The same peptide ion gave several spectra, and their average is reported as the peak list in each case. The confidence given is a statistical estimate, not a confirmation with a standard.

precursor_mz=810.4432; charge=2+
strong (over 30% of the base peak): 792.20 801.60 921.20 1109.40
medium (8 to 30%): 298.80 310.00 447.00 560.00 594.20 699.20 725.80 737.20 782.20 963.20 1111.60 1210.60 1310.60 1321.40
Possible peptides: {"GIQIVTSPYTIHYK": "99%"}
Elemental formula: C76H118N18O21 | Calculated monoisotopic mass: 1618.8719 Da | Intensity explained: 81% | Order taken from the database: I4-V5, T6-S7, P8-T10
Peak labels:
298.80,b3
310.00,y2
447.00,y3
560.00,y4
594.20,b6-H2O
699.20,b7
725.80,y12^2
737.20,b13^2
782.20,y13^2
801.60,p-H2O^2
921.20,y7
1109.40,y9
1310.60,b12
1321.40,y11

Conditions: Species sampled: Danio rerio. Peptide fragmentation: CID. Fragment tolerance: 0.5 m/z.